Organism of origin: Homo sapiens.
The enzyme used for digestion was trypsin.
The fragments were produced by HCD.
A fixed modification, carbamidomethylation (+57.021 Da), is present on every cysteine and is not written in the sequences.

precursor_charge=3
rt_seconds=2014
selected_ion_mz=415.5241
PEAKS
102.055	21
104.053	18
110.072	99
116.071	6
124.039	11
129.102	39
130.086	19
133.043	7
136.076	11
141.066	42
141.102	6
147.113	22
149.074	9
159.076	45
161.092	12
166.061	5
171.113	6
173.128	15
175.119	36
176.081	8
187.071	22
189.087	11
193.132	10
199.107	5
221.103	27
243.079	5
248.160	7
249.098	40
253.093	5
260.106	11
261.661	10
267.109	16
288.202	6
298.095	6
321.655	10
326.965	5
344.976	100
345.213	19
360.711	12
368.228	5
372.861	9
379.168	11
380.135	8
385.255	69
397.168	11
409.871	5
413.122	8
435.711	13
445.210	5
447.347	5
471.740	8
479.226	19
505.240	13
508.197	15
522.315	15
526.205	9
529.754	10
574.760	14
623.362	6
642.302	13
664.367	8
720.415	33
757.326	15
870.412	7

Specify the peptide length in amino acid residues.
11 amino acid residues.

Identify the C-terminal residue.
Lysine, K.

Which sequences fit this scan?
GETSLDHCPTK (99%)

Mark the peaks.
mz,ion
110.072,immonium H
159.076,a2
129.102,y1-H2O
147.113,y1
187.071,b2
102.055,immonium E
130.086,y1-NH3
479.226,y8^2
345.213,y3
757.326,y6
435.711,y7^2
505.240,y4
642.302,y5
379.168,y6^2
529.754,y9^2
321.655,y5^2
526.205,LDHC internal
413.122,DHC internal
870.412,y7
248.160,y2
133.043,immonium C(cam)
116.071,y2-NH3^2